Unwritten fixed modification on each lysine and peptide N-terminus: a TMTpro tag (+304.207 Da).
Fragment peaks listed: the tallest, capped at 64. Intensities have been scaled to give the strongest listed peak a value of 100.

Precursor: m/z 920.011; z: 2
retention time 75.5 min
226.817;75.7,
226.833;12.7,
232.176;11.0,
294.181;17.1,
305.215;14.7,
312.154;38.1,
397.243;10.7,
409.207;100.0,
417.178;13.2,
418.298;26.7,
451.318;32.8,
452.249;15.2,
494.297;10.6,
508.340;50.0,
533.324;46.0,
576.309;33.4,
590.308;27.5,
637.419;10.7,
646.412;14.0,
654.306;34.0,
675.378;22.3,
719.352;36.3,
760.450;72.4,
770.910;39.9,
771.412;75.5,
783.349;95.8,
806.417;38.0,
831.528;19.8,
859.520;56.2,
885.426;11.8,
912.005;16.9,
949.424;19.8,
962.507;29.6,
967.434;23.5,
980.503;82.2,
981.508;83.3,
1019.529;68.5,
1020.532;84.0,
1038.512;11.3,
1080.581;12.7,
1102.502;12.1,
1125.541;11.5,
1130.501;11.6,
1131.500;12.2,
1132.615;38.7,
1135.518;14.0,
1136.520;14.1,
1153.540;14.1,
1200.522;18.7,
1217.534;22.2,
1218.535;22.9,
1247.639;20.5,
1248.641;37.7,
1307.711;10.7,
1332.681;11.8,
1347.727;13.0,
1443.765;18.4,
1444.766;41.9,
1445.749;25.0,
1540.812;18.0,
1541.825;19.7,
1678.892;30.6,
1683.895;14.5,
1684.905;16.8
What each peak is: 451.318 -> y1; 508.340 -> y2; 980.503 -> y6; 418.298 -> b1; 533.324 -> b2; 646.412 -> b3; 760.450 -> b4; 859.520 -> b5; 831.528 -> a5; 305.215 -> intact tag; 981.508 -> y6 13C
Call: LDLNVPMEDGK 99%
Mods: only the fixed ones | Formula: C68[13C]14H137N15[15N]4O25S | Monoisotopic mass: 1838.0105 Da | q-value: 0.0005 | Taxon: Bdellovibrio bacteriovorus | Measured neutral mass: 1838.007 Da | Residues whose order the peaks leave open: P6-D9

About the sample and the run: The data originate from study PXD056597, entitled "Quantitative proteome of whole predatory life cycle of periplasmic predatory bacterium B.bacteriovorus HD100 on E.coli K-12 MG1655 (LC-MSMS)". The sample originates from Bdellovibrio bacteriovorus HD100. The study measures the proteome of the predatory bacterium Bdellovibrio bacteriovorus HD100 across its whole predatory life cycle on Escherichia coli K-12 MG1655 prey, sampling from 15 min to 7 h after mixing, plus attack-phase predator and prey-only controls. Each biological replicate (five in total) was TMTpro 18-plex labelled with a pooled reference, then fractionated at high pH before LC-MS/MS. The sample: strain: HD100 and K-12 MG1655; material: cell pellet; genotype: wild type; medium: Ca/HEPES buffer. The peptides come from proteins digested with trypsin. Acquired on Orbitrap Fusion Lumos.